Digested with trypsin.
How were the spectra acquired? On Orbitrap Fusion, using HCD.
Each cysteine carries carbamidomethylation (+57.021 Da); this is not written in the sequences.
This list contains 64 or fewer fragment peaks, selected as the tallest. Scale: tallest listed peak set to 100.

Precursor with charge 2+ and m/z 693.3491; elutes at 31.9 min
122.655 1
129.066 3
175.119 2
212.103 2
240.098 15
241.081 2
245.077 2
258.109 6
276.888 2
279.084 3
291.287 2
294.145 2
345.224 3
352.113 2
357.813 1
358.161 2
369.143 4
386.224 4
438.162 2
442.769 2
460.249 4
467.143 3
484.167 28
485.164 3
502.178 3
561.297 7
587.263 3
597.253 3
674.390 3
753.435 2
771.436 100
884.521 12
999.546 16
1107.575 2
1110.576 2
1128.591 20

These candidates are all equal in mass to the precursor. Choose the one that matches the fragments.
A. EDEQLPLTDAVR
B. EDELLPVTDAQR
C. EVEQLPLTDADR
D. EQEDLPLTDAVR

D, EQEDLPLTDAVR.

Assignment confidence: 0.99
Fragment annotation: 175.119 (y1), 240.098 (b2-H2O), 241.081 (b2-NH3), 245.077 (ED internal), 258.109 (b2), 345.224 (y3), 358.161 (EDL internal), 369.143 (b3-H2O), 386.224 (y7²⁺), 442.769 (y8²⁺), 460.249 (y4), 484.167 (b4-H2O), 502.178 (b4), 561.297 (y5), 597.253 (b5-H2O), 674.390 (y6), 771.436 (y7), 884.521 (y8), 999.546 (y9), 1110.576 (y10-H2O), 1128.591 (y10)